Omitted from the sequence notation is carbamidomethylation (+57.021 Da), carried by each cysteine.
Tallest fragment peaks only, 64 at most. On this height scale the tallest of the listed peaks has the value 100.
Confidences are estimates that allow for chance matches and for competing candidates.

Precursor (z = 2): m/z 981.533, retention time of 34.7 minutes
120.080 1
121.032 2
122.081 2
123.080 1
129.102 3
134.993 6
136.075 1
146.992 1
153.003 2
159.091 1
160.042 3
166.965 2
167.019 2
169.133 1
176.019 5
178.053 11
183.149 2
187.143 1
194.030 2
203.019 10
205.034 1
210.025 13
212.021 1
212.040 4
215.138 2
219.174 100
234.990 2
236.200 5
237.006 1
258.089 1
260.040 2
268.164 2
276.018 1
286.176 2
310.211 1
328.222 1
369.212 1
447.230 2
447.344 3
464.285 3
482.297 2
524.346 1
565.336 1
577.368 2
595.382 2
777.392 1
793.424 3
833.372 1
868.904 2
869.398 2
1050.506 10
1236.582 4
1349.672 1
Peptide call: LATLTLLWPCPMTFVAK
Probability correct: 90%
Other candidates: none close
Modified residues: only the fixed ones | Formula: C93H148N20O22S2 | Calculated monoisotopic mass: 1961.0518 Da | Cleavages seen: 7 of 16 | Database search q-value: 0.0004 | Precursor neutral mass: 1961.051 Da | Residues whose order the peaks leave open: L1-T3, L4-L6, P9-C10, P11-M12, F14-K17
Peak identities: {"120.080": "Imm-F", "129.102": "y1-H2O", "159.091": "Imm-W", "268.164": "b3-H2O", "286.176": "b3", "464.285": "y4", "482.297": "b5-H2O", "565.336": "y5", "595.382": "b6-H2O", "793.424": "y7", "1050.506": "y9", "1236.582": "y10", "1349.672": "y11"}

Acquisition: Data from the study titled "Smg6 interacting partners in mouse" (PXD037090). Organism of origin: Mus musculus. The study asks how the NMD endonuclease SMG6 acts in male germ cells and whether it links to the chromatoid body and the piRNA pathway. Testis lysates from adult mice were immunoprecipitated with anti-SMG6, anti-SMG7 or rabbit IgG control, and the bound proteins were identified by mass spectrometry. Sample details: material: testis lysate; treatment: immunoprecipitation with anti-SMG6. Proteolysis was carried out with trypsin. Peptides were fragmented with HCD and the spectra were recorded on LTQ Orbitrap Elite.